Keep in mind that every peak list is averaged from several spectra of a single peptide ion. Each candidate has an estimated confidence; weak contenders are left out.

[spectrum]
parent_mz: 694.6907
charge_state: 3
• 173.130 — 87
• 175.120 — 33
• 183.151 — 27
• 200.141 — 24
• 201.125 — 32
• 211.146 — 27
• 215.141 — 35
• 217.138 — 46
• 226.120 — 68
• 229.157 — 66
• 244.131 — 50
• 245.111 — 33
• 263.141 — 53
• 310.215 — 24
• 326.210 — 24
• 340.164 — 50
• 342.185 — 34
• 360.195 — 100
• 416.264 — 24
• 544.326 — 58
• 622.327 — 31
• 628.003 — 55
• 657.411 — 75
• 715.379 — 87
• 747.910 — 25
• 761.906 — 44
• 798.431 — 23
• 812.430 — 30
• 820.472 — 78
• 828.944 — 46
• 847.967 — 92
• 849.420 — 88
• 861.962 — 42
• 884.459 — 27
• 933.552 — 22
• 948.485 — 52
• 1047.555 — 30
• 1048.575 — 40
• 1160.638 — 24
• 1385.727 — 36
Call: MLIDDIDFADLYLQQLR, probability 0.99
Calculated mass: 2081.0503 Da
Matched intensity: 22%
Bond coverage: 8 of 16
Order not shown by the fragments: M1-D5, I6-A9, Q15-L16
Ions assigned: 175.120 = y1, 217.138 = a2, 416.264 = y3, 544.326 = y4, 657.411 = y5, 747.910 = y12^2, 820.472 = y6, 933.552 = y7, 1048.575 = y8

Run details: Species sampled: Escherichia coli. These are HCD spectra.